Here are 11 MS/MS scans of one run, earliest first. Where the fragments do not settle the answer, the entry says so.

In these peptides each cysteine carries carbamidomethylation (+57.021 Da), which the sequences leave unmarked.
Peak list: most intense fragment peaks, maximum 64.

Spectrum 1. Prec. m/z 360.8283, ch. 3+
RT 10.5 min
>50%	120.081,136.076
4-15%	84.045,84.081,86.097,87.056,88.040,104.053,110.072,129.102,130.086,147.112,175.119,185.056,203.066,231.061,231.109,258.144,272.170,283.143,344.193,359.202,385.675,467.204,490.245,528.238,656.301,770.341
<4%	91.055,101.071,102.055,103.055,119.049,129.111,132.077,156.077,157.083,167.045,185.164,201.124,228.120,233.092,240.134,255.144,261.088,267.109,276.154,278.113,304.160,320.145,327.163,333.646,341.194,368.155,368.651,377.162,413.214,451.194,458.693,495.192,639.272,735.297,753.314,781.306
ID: FYNQDHEK
Certainty: 90%
Matched intensity: 69%
Cleavages seen: 7 of 7
Order not shown by the fragments: none
Assigned peaks: y1+ (147.112), y2+ (276.154), y3+ (413.214), y4+ (528.238), y5+ (656.301), y6+ (770.341), y6++ (385.675), y7++ (467.204), y1-H2O+ (129.102), y1-NH3+ (130.086), y2-H2O+ (258.144), y5-NH3+ (639.272), y6-NH3+ (753.314), y6-NH3++ (377.162), y7-NH3++ (458.693), a2+ (283.143), int. HE (267.109), int. YN (278.113), int. NQDH (495.192), Imm-E-H2O (84.045), Imm-K-NH3 (84.081), Imm-N (87.056), Imm-D (88.040), Imm-Q (101.071), Imm-E (102.055), Imm-H (110.072), Imm-F (120.081), Imm-Y (136.076)

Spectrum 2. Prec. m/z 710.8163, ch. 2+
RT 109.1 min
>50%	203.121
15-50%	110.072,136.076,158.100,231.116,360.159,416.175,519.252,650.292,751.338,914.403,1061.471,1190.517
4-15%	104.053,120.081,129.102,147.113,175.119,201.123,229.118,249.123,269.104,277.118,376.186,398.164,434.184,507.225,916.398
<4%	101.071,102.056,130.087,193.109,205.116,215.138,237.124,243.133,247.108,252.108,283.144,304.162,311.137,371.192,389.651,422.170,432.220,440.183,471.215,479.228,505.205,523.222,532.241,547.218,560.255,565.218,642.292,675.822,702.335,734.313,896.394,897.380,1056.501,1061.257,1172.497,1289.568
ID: MVEFYTMSQER
Certainty: 99%
Matched intensity: 77%
Cleavages seen: 9 of 10
Protein match: Cytoplasmic dynein 1 heavy chain 1 (DYNC1H1, Q14204)
Order not shown by the fragments: M1-V2
Assigned peaks: y1+ (175.119), y2+ (304.162), y3+ (432.220), y4+ (519.252), y5+ (650.292), y6+ (751.338), y7+ (914.403), y8+ (1061.471), y9+ (1190.517), b2+ (231.116), b3+ (360.159), b4+ (507.225), y6-NH3+ (734.313), y7-H2O+ (896.394), y7-NH3+ (897.380), y9-H2O+ (1172.497), a2+ (203.121), a4+ (479.228), int. VE-CO (201.123), int. VE (229.118), int. EF-CO (249.123), int. EF (277.118), int. FY-CO (283.144), int. FY (311.137), int. VEF (376.186), int. EFY-H2O (422.170), int. EFY (440.183), Imm-Q (101.071), Imm-E (102.056), Imm-M (104.053), Imm-F (120.081), Imm-Y (136.076)

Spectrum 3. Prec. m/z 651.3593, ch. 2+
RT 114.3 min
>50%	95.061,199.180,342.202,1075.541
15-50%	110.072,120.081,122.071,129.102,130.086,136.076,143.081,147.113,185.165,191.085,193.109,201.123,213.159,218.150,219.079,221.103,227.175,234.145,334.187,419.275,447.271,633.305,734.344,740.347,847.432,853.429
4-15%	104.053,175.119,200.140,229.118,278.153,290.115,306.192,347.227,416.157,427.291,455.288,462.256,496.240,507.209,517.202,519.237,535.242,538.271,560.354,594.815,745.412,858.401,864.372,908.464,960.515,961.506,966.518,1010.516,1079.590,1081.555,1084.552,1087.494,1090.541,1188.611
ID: IIDILTHYDAK
Certainty: 99%
Matched intensity: 48%
Cleavages seen: 9 of 10
Protein match: Phosphatidylinositol 5-phosphate 4-kinase type-2 alpha (PIP4K2A, P48426)
Order not shown by the fragments: Y8-D9
Assigned peaks: y1+ (147.113), y2+ (218.150), y4+ (496.240), y5+ (633.305), y6+ (734.344), y7+ (847.432), y8+ (960.515), y9+ (1075.541), y9++ (538.271), y10+ (1188.611), y10++ (594.815), b2+ (227.175), b3+ (342.202), b4+ (455.288), b9+ (1084.552), y1-H2O+ (129.102), y1-NH3+ (130.086), y2-H2O+ (200.140), y2-NH3+ (201.123), a2+ (199.180), a4+ (427.291), int. ID (229.118), int. HYD (416.157), int. THYD (517.202), Imm-H (110.072), Imm-Y (136.076)

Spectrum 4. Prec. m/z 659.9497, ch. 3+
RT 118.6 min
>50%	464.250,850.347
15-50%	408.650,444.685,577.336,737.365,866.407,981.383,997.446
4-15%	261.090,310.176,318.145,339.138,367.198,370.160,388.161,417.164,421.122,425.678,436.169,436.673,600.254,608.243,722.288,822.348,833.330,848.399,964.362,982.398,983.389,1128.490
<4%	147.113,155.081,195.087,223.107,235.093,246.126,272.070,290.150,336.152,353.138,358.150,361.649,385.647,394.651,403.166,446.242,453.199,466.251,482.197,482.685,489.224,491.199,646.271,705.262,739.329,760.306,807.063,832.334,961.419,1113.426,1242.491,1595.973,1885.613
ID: SYHGYNQMMECLPGYK
Certainty: 99%
Matched intensity: 75%
Cleavages seen: 12 of 15
Protein match: Latent-transforming growth factor beta-binding protein 1 (LTBP1, Q14766)
Order not shown by the fragments: S1-H3, G4-Y5
Assigned peaks: y1+ (147.113), y2+ (310.176), y3+ (367.198), y4+ (464.250), y5+ (577.336), y6+ (737.365), y7+ (866.407), y8+ (997.446), y9+ (1128.490), b3+ (388.161), b5+ (608.243), b6+ (722.288), b6++ (361.649), b7+ (850.347), b7++ (425.678), b8+ (981.383), b8++ (491.199), y4-H2O+ (446.242), y7-H2O+ (848.399), b6-NH3+ (705.262), b6-NH3++ (353.138), b7-H2O+ (832.334), b7-NH3++ (417.164), b8-NH3+ (964.362), b8-H2O++ (482.197), b8-NH3++ (482.685), a2+ (223.107), a7+ (822.348), int. PG (155.081), int. HG (195.087), int. ME (261.090), int. PGY (318.145), int. YHG (358.150), int. ECL (403.166), int. MEC (421.122)

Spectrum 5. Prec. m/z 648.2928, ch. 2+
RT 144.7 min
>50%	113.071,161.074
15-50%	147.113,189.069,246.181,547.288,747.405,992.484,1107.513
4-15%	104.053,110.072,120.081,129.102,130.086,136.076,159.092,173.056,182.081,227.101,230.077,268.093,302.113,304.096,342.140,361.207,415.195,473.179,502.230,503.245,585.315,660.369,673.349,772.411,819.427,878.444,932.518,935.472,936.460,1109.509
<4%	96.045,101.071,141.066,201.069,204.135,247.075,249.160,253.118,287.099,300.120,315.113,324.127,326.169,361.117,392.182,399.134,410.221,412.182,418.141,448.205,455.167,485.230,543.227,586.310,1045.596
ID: GMDGGMSIWDVK
Certainty: 99%
Matched intensity: 59%
Cleavages seen: 10 of 11
Protein match: Actin-related protein 2/3 complex subunit 1B (ARPC1B, O15143)
Order not shown by the fragments: G1-M2
Assigned peaks: y1+ (147.113), y2+ (246.181), y3+ (361.207), y4+ (547.288), y5+ (660.369), y6+ (747.405), y7+ (878.444), y8+ (935.472), y9+ (992.484), y10+ (1107.513), b2+ (189.069), b3+ (304.096), b4+ (361.117), b5+ (418.141), y1-H2O+ (129.102), y1-NH3+ (130.086), a2+ (161.074), int. DG (173.056), int. DGG (230.077), int. MD (247.075), int. WD (302.113), int. IWD (415.195), int. SIWD (502.230), Imm-M (104.053), Imm-W (159.092)

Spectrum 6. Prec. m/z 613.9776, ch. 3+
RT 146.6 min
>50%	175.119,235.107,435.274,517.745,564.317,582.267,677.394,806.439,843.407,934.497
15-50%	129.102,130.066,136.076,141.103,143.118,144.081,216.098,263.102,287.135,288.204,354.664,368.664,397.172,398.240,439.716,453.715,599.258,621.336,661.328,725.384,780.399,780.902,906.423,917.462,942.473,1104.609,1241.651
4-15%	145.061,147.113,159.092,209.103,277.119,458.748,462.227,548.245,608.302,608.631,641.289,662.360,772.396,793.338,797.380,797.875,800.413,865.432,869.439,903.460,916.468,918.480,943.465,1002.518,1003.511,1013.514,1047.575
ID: DFQHAHGLQELEFIR
Certainty: 99%
Matched intensity: 61%
Cleavages seen: 12 of 14
Protein match: E3 SUMO-protein ligase ZNF451 (ZNF451, Q9Y4E5)
Order not shown by the fragments: D1-F2, H4-A5
Assigned peaks: y1+ (175.119), y2+ (288.204), y3+ (435.274), y4+ (564.317), y5+ (677.394), y6+ (806.439), y7+ (934.497), y8+ (1047.575), y9+ (1104.609), y10+ (1241.651), y10++ (621.336), y12++ (725.384), b2+ (263.102), b5+ (599.258), b6++ (368.664), b7+ (793.338), b7++ (397.172), b8+ (906.423), b8++ (453.715), b9++ (517.745), b10++ (582.267), y7-NH3+ (917.462), y7-H2O++ (458.748), y13-H2O++ (780.399), y13-NH3++ (780.902), a2+ (235.107), parent-NH3+++ (608.302), int. HA (209.103), int. EF (277.119), parent-NH3+++ isotope (608.631)

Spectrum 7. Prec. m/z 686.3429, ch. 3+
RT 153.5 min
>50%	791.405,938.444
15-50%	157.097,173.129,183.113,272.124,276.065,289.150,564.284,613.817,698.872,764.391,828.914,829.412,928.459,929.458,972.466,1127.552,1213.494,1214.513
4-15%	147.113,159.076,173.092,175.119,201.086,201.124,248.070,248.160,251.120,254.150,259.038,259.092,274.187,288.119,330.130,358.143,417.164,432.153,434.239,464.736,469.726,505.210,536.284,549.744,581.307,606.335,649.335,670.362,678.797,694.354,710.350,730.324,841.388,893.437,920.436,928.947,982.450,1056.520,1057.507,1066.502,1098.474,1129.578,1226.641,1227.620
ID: LSAEEMGLVAQHPSAFDRV
Certainty: 99%
Matched intensity: 57%
Cleavages seen: 15 of 18
Protein match: B-cell lymphoma/leukemia 11B (BCL11B, Q9C0K0)
Order not shown by the fragments: S14-A15, F16-D17, R18-V19
Assigned peaks: y2+ (274.187), y4+ (536.284), y6+ (694.354), y7+ (791.405), y8+ (928.459), y8++ (464.736), y9+ (1056.520), y10+ (1127.552), y10++ (564.284), y11+ (1226.641), y11++ (613.817), y12++ (670.362), y13++ (698.872), y14++ (764.391), y15++ (828.914), y16++ (893.437), y17++ (928.947), y18++ (972.466), b2+ (201.124), y17-NH3++ (920.436), b2-H2O+ (183.113), b3-H2O+ (254.150), a2+ (173.129), int. SA (159.076), int. AE-CO (173.092), int. AE (201.086), int. EE (259.092), int. SAE (288.119), int. AEE (330.130), int. SAEE (417.164), y15++ isotope (829.412), y8+ isotope (929.458)
Another precursor seems to contribute: GVDCPMEFWTK (2+), giving y1+ (147.113), b2+ (157.097), y2+ (248.160), b3+ (272.124), b4+ (432.153), y3+ (434.239), y4+ (581.307), y5+ (710.350), y6+ (841.388), y7+ (938.444), y8+ (1098.474)

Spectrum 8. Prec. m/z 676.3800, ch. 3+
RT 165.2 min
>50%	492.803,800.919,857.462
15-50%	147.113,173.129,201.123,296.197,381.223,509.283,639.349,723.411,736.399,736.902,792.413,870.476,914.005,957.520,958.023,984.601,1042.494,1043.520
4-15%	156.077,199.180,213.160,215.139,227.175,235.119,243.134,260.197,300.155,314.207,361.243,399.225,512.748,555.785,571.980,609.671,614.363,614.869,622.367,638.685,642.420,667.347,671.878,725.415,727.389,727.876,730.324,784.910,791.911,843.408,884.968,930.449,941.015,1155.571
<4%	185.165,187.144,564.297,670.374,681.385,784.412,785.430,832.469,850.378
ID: LSILEEDKDWRPAITIK
Certainty: 99%
Matched intensity: 72%
Cleavages seen: 12 of 16
Protein match: SUMO-conjugating enzyme UBC9 (UBE2I, P63279)
Order not shown by the fragments: K8-D9, W10-R11, P12-I14
Assigned peaks: y1+ (147.113), y2+ (260.197), y3+ (361.243), y6+ (642.420), y8+ (984.601), y8++ (492.803), y10++ (614.363), y11++ (671.878), y12++ (736.399), y13++ (800.919), y14++ (857.462), y14+++ (571.980), y15++ (914.005), y15+++ (609.671), y16++ (957.520), y16+++ (638.685), b2+ (201.123), b3+ (314.207), b9+ (1043.520), b16++ (941.015), y12-H2O++ (727.389), y13-H2O++ (791.911), y13-NH3++ (792.413), b3-H2O+ (296.197), a2+ (173.129), parent-H2O+++ (670.374), int. IT-CO (187.144), int. IL-CO (199.180), int. IT (215.139), int. IL (227.175), int. LE (243.134), y10++ isotope (614.869), y12++ isotope (736.902), y16++ isotope (958.023)
Another precursor seems to contribute: GTYIHALDNGLFTLGAPHK (3+), giving y3+ (381.223), y5+ (509.283), y6+ (622.367), y7+ (723.411), b10+ (1042.494), b11+ (1155.571)

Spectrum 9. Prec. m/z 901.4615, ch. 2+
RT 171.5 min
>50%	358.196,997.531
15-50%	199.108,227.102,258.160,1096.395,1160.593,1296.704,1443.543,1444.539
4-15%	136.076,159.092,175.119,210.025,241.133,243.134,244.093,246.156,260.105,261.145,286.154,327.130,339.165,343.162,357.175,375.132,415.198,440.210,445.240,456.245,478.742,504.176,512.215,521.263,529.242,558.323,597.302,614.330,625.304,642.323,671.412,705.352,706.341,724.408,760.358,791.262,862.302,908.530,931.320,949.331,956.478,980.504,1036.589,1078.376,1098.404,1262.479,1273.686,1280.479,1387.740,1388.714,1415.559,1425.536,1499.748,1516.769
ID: WVQ(+0.98)NLYPNDIINSPK
Certainty: 80%
Could also be: WVQN(+0.98)LYPNDIINSPK, 15%
Protein match: Tumor necrosis factor alpha-induced protein 2 (TNFAIP2, Q03169)
Assigned peaks under the best match: y4+ (445.240), y5+ (558.323), y6+ (671.412), y9+ (997.531), y10+ (1160.593), y11+ (1273.686), y12+ (1387.740), y13+ (1516.769), b2+ (286.154), b3+ (415.198), b4+ (529.242), b5+ (642.323), y9-NH3+ (980.504), y13-NH3+ (1499.748), b4-NH3+ (512.215), b5-NH3+ (625.304), a2+ (258.160), a5+ (614.330), int. PND (327.130), int. VQ(+0.98)N (343.162), int. Q(+0.98)NL (357.175), int. VQ(+0.98)NL (456.245), Imm-Y (136.076), Imm-W (159.092)

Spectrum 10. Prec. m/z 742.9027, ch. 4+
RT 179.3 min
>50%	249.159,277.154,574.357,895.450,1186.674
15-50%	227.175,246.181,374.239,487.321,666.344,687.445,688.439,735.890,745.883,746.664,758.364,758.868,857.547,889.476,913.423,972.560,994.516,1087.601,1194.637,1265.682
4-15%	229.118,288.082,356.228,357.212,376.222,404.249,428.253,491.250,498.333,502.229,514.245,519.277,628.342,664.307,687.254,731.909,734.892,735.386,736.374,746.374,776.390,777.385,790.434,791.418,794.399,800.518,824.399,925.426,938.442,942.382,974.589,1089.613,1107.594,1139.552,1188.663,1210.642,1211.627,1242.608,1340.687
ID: YKN(+0.98)ICKVVEVGSKIYVDDGLISLQVK
Certainty: 70%
Could also be: YKNICKVVEVGSKIYVDDGLISLQVK at M+1, 15%
Protein match: Pyruvate kinase PKM (PKM, P14618)
Assigned peaks under the best match: y2+ (246.181), y3+ (374.239), y4+ (487.321), y5+ (574.357), y6+ (687.445), y7+ (800.518), y8+ (857.547), y9+ (972.560), y10+ (1087.601), y11+ (1186.674), y13++ (731.909), b17+++ (666.344), y3-H2O+ (356.228), y3-NH3+ (357.212), b7-H2O+ (889.476), int. DDG (288.082), int. IYV (376.222), int. SLQV (428.253), int. IYVD (491.250)

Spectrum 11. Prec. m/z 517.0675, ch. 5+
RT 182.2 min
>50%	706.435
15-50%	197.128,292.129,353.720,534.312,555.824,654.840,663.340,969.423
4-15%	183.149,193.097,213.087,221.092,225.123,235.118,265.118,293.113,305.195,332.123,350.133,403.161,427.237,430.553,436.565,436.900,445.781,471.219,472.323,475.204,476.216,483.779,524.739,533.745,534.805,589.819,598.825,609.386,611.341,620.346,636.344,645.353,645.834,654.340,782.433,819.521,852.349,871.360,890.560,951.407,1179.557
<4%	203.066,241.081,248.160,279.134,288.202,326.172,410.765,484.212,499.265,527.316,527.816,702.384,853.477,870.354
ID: DSGDGVTHTVPIYEGYALPHAILR
Certainty: 99%
Matched intensity: 62%
Cleavages seen: 14 of 23
Order not shown by the fragments: D1-S2, G3-T9, A21-I22, L23-R24
Assigned peaks: y2+ (288.202), y4+ (472.323), y5+ (609.386), y5++ (305.195), y6+ (706.435), y6++ (353.720), y7+ (819.521), y8+ (890.560), y8++ (445.781), y9++ (527.316), y10++ (555.824), y11++ (620.346), b2+ (203.066), b9+ (870.354), b10+ (969.423), b11++ (533.745), b12+ (1179.557), y11-H2O++ (611.341), b9-H2O+ (852.349), b10-H2O+ (951.407), b10-H2O++ (476.216), b11-H2O++ (524.739), int. GY-CO (193.097), int. VP (197.128), int. GY (221.092), int. PH (235.118), int. YE-CO (265.118), int. GYA (292.129), int. YE (293.113), int. YEG-H2O (332.123), int. YEG (350.133), y9++ isotope (527.816)

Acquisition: The sample was obtained from Homo sapiens. Nuclear extracts incubated with immobilised DNA baits; on-bead digestion, direct dimethyl labeling (forward/reverse swap) or label-free; nuclear proteomes by FASP with SAX fractionation and UPS2 spike-in; Q Exactive LC-MS/MS. Experimental condition: material: peripheral blood mononuclear cell nuclear extract; treatment: none (nuclear proteome); extract: nuclear extract, FASP digest; method: label-free, SAX fractionation; fraction: SAX pH 5. The technique used to fragment the peptides was HCD.